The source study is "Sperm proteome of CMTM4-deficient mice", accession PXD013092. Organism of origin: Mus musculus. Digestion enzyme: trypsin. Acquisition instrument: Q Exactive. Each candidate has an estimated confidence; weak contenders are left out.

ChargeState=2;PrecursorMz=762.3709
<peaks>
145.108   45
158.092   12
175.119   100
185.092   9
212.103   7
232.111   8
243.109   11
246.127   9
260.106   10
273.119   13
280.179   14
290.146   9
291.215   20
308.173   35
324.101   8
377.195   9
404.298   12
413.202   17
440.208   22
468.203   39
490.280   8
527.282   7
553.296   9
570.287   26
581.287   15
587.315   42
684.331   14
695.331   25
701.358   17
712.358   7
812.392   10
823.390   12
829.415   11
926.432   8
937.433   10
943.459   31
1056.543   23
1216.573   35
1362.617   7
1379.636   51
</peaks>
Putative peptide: [iTRAQ4plex]-YC[Carbamidomethyl]LNQNPSLDR
P(correct): 99%
Mods: an iTRAQ 4-plex tag on the N-terminus and carbamidomethylation on C2; Molecular formula: C61[13C]3H102N19[15N]O21S; Monoisotopic mass: 1522.7320 Da; Explained intensity: 80%; Cleavages seen: 8 of 10; Protein match: Sperm microtubule inner protein 8 (Spmip8, Q6IMH0); Location: 175-185; Protein's organism: Mus musculus; Precursor neutral mass: 1522.727 Da
Annotated peaks: 145.108 intact tag | 158.092 y1-NH3 | 175.119 y1 | 185.092 int. PS | 212.103 int. NP | 243.109 int. NQ | 273.119 y2-NH3 | 280.179 a1 | 290.146 y2 | 308.173 b1 | 413.202 int. PSLD | 440.208 a2 | 468.203 b2 | 553.296 a3 | 570.287 y5-NH3 | 581.287 b3 | 587.315 y5 | 684.331 y6-NH3 | 695.331 b4 | 701.358 y6 | 812.392 y7-NH3 | 823.390 b5 | 829.415 y7 | 926.432 y8-NH3 | 937.433 b6 | 943.459 y8 | 1056.543 y9 | 1216.573 y10